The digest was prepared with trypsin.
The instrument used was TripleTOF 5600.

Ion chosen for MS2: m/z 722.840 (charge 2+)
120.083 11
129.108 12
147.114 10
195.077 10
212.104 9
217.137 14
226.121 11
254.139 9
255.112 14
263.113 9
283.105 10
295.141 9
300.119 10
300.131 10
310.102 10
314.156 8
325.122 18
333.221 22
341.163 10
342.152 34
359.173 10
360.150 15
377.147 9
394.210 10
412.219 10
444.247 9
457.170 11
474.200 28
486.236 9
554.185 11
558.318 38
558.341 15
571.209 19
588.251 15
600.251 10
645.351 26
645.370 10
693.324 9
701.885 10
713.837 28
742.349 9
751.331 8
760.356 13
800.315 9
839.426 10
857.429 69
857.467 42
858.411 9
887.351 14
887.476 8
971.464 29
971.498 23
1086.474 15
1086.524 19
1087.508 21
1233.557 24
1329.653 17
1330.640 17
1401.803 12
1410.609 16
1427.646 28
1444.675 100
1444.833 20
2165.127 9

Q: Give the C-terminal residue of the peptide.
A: K, lysine.

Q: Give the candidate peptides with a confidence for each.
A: NPFDNPDSPQSVK (prob. 99%)

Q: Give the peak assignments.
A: 147.114: y1, 558.318: y5, 645.351: y6, 857.429: y8, 971.464: y9, 486.236: y9++, 1086.524: y10, 1233.557: y11, 1330.640: y12, 212.104: b2, 359.173: b3, 474.200: b4, 588.251: b5, 800.315: b7, 887.351: b8, 444.247: y4-NH3, 839.426: y8-H2O, 195.077: b2-NH3, 341.163: b3-H2O, 457.170: b4-NH3, 571.209: b5-NH3, 713.837: p-H2O++, 1444.675: p, 300.119: int PDS, 377.147: int FDN, 412.219: int PQSV, 120.083: immonium F

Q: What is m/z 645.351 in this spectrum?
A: The signal at m/z 645.351 corresponds to y6, namely the last 6 residues (SPQSVK), charge 1+.

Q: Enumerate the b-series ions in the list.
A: b2, b3, b4, b5, b7 and b8.

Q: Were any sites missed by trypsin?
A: None present.